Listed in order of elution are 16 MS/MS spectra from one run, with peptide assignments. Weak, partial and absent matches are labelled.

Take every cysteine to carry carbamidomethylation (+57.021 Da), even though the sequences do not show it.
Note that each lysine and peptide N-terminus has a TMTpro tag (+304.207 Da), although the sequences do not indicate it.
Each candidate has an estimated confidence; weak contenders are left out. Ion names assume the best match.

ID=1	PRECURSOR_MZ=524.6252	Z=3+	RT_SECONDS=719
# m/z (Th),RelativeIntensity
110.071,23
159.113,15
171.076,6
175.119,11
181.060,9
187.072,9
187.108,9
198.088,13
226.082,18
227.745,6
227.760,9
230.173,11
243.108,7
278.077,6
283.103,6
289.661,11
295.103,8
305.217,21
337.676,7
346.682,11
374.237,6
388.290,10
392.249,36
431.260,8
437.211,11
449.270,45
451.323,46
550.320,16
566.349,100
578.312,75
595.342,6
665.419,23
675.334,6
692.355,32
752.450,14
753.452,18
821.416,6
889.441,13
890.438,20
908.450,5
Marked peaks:
y1 +K	451.323
y2 +D	566.349
y3 +V	665.419
y4 +S	752.450
b1 +S	392.249
b2 +G	449.270
b3 +E	578.312
b4 +N	692.355
b2-H2O	431.260
b4-NH3	675.334
b6-H2O	889.441
a3	550.320
SV-CO internal	159.113
GE internal	187.072
SV internal	187.108
NQ internal	243.108
whole tag	305.217
Peptide matches:
- SGENQSVDK, near certain
Mods: only the fixed ones
Precursor mass error: +5.7 ppm
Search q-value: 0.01

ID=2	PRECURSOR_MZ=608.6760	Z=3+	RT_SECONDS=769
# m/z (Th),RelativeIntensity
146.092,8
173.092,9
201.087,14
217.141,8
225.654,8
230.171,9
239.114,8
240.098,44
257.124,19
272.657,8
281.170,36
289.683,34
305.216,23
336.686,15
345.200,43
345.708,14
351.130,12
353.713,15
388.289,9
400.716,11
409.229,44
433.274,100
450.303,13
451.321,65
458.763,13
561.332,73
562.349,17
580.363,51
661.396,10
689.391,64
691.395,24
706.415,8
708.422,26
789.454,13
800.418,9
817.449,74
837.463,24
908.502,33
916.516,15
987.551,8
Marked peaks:
y1 +K	451.321
y2 +E	580.363
y3 +Q	708.422
y4 +E	837.463
y5 +A	908.502
b1 +Q	433.274
b2 +Q	561.332
b3 +Q	689.391
b4 +Q	817.449
b5 +V	916.516
b6 +A	987.551
y2-H2O	562.349
y3-NH3	691.395
y3-H2O(2+)	345.708
b4-NH3	800.418
a3	661.396
a4	789.454
AE-CO internal	173.092
AE internal	201.087
QQ internal	257.124
whole tag	305.216
Peptide matches:
- QQQQVAEQEK, near certain
Mods: only the fixed ones
Precursor mass error: +1.5 ppm
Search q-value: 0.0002

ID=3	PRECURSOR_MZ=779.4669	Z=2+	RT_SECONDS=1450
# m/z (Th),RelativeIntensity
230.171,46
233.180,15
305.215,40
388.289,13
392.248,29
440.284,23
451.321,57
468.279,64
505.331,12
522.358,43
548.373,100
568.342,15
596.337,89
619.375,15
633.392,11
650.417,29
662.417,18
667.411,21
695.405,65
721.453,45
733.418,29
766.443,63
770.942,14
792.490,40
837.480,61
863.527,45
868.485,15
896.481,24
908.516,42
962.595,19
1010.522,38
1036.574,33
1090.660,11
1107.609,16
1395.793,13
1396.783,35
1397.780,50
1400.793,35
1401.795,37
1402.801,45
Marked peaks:
y1 +K	451.321
y2 +A	522.358
y3 +Q	650.417
y4 +A	721.453
y5 +A	792.490
y6 +A	863.527
y7 +V	962.595
y8 +Q	1090.660
b1 +Y	468.279
b2 +Q	596.337
b3 +V	695.405
b4 +A	766.443
b5 +A	837.480
b6 +A	908.516
b7 +Q	1036.574
b8 +A	1107.609
y2-NH3	505.331
y3-NH3	633.392
a1	440.284
a2	568.342
a3	667.411
whole tag	305.215
Peptide matches:
- YQVAAAQAK, near certain
Mods: only the fixed ones
Precursor mass error: +1.3 ppm
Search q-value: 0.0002

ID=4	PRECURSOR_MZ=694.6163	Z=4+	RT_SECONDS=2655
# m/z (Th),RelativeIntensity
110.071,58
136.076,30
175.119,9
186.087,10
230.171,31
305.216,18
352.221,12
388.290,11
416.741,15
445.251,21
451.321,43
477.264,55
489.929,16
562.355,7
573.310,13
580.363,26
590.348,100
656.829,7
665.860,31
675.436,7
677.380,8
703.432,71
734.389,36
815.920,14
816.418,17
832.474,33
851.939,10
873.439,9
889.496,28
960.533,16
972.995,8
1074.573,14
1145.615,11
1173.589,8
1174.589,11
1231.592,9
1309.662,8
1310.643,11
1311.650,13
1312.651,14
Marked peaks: nothing assigned
Peptide matches: unidentified

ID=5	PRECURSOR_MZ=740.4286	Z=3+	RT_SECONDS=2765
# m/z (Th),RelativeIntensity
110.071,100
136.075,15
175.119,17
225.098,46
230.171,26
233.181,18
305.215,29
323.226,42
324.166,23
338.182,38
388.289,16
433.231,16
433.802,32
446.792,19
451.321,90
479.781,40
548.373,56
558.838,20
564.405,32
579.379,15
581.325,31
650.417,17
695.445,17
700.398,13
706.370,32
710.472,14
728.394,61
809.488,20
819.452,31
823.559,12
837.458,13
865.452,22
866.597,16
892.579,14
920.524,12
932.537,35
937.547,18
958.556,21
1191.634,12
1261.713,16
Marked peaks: nothing assigned
Peptide matches: not identified

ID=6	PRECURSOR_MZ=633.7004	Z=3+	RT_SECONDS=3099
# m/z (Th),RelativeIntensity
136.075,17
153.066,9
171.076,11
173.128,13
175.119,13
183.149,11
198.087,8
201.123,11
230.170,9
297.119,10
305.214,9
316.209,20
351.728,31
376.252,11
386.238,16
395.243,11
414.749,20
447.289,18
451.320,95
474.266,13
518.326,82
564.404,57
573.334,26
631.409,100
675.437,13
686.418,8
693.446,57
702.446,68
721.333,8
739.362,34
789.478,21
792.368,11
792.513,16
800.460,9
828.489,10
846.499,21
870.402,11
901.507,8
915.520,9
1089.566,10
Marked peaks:
y1 +K	451.320
y2 +I	564.404
y3 +E	693.446
y4 +V	792.513
b1 +A	376.252
b2 +A	447.289
b3 +A	518.326
b4 +L	631.409
b5 +A	702.446
b6 +S	789.478
b7 +G	846.499
y3-H2O	675.437
b7-H2O	828.489
b9-H2O	1089.566
TV-CO internal	173.128
TV internal	201.123
whole tag	305.214
Peptide matches:
- AAALASGCTVEIK, near certain
Mods: only the fixed ones
Precursor mass error: +0.1 ppm
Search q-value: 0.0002

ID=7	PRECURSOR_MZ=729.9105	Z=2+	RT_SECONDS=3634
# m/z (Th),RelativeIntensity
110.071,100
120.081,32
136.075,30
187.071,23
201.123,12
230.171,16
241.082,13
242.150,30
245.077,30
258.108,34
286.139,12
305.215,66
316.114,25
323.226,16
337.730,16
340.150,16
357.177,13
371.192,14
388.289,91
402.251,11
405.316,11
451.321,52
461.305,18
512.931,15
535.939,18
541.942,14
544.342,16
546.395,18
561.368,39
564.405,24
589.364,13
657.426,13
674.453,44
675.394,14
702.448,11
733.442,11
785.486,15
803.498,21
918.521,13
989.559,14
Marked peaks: nothing assigned
Peptide matches: no peptide assigned

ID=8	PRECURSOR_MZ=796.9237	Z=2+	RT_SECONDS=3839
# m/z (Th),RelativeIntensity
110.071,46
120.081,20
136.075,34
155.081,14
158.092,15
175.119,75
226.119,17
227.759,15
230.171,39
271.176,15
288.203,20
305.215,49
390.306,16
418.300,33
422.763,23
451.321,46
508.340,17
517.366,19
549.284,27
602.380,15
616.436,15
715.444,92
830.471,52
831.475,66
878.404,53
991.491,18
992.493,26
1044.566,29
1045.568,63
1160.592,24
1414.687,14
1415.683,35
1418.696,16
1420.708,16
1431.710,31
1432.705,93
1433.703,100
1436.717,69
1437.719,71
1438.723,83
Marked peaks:
y1 +R	175.119
y2 +L	288.203
y6	715.444
y7 +D	830.471
y9 +VD	1044.566
b2 +ED	549.284
b5 +VDD	878.404
b6 +L	991.491
y1-NH3	158.092
y2-NH3	271.176
whole tag	305.215
Peptide matches:
- EDVDDLVSQLR, near certain
Mods: only the fixed ones
Precursor mass error: -3.1 ppm
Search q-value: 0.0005

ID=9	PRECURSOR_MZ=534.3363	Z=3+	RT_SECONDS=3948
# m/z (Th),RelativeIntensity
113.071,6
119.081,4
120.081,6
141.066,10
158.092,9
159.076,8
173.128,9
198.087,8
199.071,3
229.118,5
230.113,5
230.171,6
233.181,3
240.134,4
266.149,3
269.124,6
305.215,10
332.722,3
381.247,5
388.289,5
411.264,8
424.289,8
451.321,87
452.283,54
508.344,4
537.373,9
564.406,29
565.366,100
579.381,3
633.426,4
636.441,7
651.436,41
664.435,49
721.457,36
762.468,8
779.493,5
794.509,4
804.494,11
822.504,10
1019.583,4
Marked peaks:
y1 +K	451.321
y2 +L	564.406
y3 +S	651.436
y4 +Q	779.493
b1 +F	452.283
b2 +L	565.366
b3 +V	664.435
b4 +G	721.457
b5 +T	822.504
y3-H2O	633.426
y4-NH3	762.468
y4-H2O(2+)	381.247
b5-H2O	804.494
b7-H2O	1019.583
a1	424.289
a2	537.373
a3	636.441
a5	794.509
GT-H2O internal	141.066
GT internal	159.076
TQ internal	230.113
immonium F	120.081
whole tag	305.215
Peptide matches:
- FLVGTQSLK, near certain
Mods: only the fixed ones
Precursor mass error: +1.6 ppm
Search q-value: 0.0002

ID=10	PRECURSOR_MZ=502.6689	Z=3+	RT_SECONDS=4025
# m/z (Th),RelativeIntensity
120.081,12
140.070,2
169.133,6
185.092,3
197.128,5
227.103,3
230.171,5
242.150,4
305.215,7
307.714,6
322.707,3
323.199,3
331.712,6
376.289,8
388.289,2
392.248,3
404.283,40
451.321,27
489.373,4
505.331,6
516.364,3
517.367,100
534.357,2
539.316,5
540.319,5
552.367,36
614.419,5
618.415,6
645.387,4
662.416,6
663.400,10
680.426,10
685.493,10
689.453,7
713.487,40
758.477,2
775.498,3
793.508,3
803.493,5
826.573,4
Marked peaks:
y1 +K	451.321
y2 +T	552.367
y3 +Q	680.426
y4 +L	793.508
b1 +V	404.283
b2 +I	517.367
b3 +P	614.419
b4 +V	713.487
b5 +L	826.573
y2-H2O	534.357
y3-H2O	662.416
y3-NH3	663.400
y3-H2O(2+)	331.712
y4-H2O	775.498
a1	376.289
a2	489.373
a4	685.493
PV-CO internal	169.133
PV internal	197.128
LQ internal	242.150
PVLQT internal	539.316
whole tag	305.215
Peptide matches:
- VIPVLQTK, near certain
Mods: only the fixed ones
Precursor mass error: +0.7 ppm
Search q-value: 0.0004

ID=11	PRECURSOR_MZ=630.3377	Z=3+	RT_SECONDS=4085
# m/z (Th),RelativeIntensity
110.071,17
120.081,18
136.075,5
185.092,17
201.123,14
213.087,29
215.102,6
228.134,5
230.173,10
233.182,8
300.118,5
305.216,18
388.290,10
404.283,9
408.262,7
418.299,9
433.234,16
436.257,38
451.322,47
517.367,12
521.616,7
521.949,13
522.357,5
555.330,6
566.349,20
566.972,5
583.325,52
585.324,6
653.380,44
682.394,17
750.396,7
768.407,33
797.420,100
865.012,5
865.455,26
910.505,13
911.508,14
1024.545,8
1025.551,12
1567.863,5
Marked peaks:
y1 +K	451.322
y2 +D	566.349
y3 +S	653.380
y4 +D	768.407
y5 +P	865.455
y5(2+)	433.234
b1 +M	436.257
b2 +F	583.325
b3 +V	682.394
b4 +D	797.420
b5 +L	910.505
b6 +N	1024.545
y4-H2O	750.396
a1	408.262
a2	555.330
PD-CO internal	185.092
PD internal	213.087
VD internal	215.102
LN internal	228.134
PDS internal	300.118
immonium F	120.081
whole tag	305.216
b5+i	911.508
Peptide matches:
- MFVDLNPDSDK, near certain
Mods: only the fixed ones
Precursor mass error: +0.8 ppm
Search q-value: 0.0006

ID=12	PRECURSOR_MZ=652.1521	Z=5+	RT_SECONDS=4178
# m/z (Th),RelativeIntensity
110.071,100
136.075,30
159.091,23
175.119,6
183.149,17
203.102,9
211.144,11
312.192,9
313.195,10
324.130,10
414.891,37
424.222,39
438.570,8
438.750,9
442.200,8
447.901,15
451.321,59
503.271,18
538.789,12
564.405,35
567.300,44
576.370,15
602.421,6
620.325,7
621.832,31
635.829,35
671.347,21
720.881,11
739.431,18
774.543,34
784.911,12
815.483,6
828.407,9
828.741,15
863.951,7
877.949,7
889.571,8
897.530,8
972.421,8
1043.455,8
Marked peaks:
y1 +K	451.321
y2 +L	564.405
y4 +PL	774.543
y5 +D	889.571
b3 +TVA	576.370
b4 +Y	739.431
b5(2+) +H	438.750
b6(2+) +E	503.271
b7(2+) +A	538.789
b8(2+) +G	567.300
b9(2+) +H	635.829
b9(3+)	424.222
b10(2+) +A	671.347
b10(3+)	447.901
b11(2+) +V	720.881
b13(2+) +AG	784.911
b14(2+) +W	877.949
b20(3+)	828.407
PL-CO internal	183.149
PL internal	211.144
HAD internal	324.130
immonium H	110.071
immonium Y	136.075
immonium W	159.091
b20(3+)+i	828.741
Peptide matches:
- TVAYHEAGHAVAGWYLEHADPLLK, near certain
Mods: only the fixed ones
Precursor mass error: -2.6 ppm
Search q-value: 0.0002

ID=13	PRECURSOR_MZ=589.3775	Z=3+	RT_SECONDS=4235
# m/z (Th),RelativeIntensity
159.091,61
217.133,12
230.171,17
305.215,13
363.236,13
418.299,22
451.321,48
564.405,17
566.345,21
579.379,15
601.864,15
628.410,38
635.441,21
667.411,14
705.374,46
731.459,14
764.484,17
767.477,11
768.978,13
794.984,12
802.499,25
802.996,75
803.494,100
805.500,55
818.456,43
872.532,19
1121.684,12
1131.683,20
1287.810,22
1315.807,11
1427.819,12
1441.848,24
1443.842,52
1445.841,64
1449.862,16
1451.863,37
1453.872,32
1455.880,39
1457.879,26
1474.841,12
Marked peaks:
y1 +K	451.321
y2 +L	564.405
y3 +A	635.441
y4 +E	764.484
y7 +PFI	1121.684
b1 +I	418.299
b7	1131.683
b7(2+)	566.345
b8(2+) +A	601.864
b9 +L	1315.807
b3-NH3	628.410
b4-NH3(2+)	363.236
b5-NH3	872.532
a9	1287.810
whole tag	305.215
Peptide matches:
- IARPFIEALK, near certain
Mods: only the fixed ones
Precursor mass error: -0.3 ppm
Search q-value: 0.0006

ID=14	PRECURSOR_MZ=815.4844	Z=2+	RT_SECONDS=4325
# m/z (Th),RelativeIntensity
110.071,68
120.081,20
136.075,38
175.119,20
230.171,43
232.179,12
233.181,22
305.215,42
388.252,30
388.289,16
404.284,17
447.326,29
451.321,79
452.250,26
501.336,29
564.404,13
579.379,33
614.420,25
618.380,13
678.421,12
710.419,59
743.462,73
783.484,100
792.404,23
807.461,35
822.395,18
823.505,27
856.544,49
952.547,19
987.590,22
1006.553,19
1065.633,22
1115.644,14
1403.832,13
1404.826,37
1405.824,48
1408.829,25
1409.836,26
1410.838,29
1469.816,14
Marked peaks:
y1 +K	451.321
y2 +Q	579.379
y3 +M	710.419
y4 +I	823.505
y5 +E	952.547
y6 +L	1065.633
b1 +M[Oxidation]	452.250
b3 +IL	678.421
b4 +E	807.461
b2-CH4SO	501.336
b3-CH4SO	614.420
b4-CH4SO	743.462
b5-CH4SO	856.544
b6-CH4SO	987.590
b7-CH4SO	1115.644
p-CH4SO(2+)	783.484
whole tag	305.215
Peptide matches:
- M[Oxidation]ILEIMQK, near certain
Mods: oxidation on M1
Precursor mass error: +3.2 ppm
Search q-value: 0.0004

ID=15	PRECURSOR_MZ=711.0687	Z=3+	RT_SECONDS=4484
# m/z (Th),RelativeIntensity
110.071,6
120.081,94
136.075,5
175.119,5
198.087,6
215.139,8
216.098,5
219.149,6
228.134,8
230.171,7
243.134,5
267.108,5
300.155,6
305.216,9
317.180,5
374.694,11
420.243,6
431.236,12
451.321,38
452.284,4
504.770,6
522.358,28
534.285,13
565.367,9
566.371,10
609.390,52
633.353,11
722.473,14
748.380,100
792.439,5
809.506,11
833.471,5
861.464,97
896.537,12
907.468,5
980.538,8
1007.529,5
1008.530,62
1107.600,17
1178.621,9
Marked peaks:
y1 +K	451.321
y2 +A	522.358
y3 +S	609.390
y4 +L	722.473
y5 +S	809.506
y6 +S	896.537
b1 +D	420.243
b2 +N	534.285
b3 +V	633.353
b4 +D	748.380
b5 +L	861.464
b6 +F	1008.530
b7 +V	1107.600
a5	833.471
a6	980.538
QS-H2O internal	198.087
QS internal	216.098
VQ internal	228.134
immonium F	120.081
whole tag	305.216
Peptide matches:
- DNVDLFVQSSLSAK, near certain
Mods: only the fixed ones
Precursor mass error: +1.2 ppm
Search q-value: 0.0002

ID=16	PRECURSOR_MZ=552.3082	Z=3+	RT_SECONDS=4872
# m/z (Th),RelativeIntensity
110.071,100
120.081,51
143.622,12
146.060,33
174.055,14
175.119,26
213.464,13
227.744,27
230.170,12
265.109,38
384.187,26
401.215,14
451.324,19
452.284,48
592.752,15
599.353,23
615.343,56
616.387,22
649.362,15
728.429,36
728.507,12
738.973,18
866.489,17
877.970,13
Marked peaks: nothing assigned
Peptide matches: no reliable match

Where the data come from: The biological source of the sample is Homo sapiens. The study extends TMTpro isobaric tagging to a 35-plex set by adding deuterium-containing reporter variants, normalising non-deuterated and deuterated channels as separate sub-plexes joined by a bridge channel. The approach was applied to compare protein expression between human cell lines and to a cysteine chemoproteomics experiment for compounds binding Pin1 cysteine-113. Cell lysis in 8 M urea/EPPS, reduction (TCEP), alkylation (iodoacetamide), chloroform-methanol precipitation, Lys-C/trypsin digestion, TMTpro/TMTproD labelling with bridge channel, pooling, Sep-Pak desalting; Orbitrap Exploris 480 / Eclipse LC-MS/MS. Sample details: material: cells. Proteolysis: trypsin. Precursor fragmentation: HCD.